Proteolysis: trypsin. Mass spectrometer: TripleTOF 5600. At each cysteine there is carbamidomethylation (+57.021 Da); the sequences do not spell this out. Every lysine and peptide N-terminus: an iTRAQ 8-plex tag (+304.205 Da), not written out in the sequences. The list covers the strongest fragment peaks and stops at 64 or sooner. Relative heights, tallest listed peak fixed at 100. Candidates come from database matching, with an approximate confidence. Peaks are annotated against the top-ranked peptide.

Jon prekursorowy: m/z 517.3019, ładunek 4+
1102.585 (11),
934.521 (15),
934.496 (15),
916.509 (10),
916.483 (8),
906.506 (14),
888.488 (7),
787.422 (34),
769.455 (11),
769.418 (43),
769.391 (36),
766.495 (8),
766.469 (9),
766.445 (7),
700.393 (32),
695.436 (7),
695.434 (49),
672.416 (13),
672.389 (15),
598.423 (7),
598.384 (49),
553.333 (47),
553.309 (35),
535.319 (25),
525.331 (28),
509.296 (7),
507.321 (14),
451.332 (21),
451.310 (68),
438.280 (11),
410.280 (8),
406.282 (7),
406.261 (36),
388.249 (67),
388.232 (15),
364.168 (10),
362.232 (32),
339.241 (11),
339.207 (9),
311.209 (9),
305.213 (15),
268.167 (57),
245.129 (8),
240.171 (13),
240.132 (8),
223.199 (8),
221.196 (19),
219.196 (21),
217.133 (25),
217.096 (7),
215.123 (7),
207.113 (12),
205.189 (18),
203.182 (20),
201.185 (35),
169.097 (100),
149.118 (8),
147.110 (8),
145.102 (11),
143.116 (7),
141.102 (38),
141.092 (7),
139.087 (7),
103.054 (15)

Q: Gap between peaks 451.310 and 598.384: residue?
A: The two peaks differ by 147.074; this matches phenylalanine (F), residue mass 147.068.

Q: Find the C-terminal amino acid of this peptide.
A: Residue: lysine (K).

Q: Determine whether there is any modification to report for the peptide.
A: No modification to report.

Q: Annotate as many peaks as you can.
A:
| m/z | ion |
|---|---|
| 451.31 | y1 |
| 598.38 | y2 |
| 553.33 | b2 |
| 769.42 | b4-H2O |
| 406.26 | b1 |
| 787.42 | b4 |
| 700.39 | b3 |
| 525.33 | a2 |
| 535.32 | b2-H2O |
| 672.39 | a3 |
| 934.50 | b5 |
| 305.21 | intact tag |
| 1102.59 | b7 |
| 766.47 | y4 |
| 916.48 | b5-H2O |
| 695.44 | y3 |

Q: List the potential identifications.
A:
- TFFSFPAVVAPFK (99%)

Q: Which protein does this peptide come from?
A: Glycine--tRNA ligase (A0ABI7YAH7), residues 711 to 723; the same sequence is also encoded elsewhere (other genes: 2).

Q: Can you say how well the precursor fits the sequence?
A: The theoretical m/z is 517.3038, which gives an error of -3.7 ppm.

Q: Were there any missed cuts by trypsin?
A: None were missed.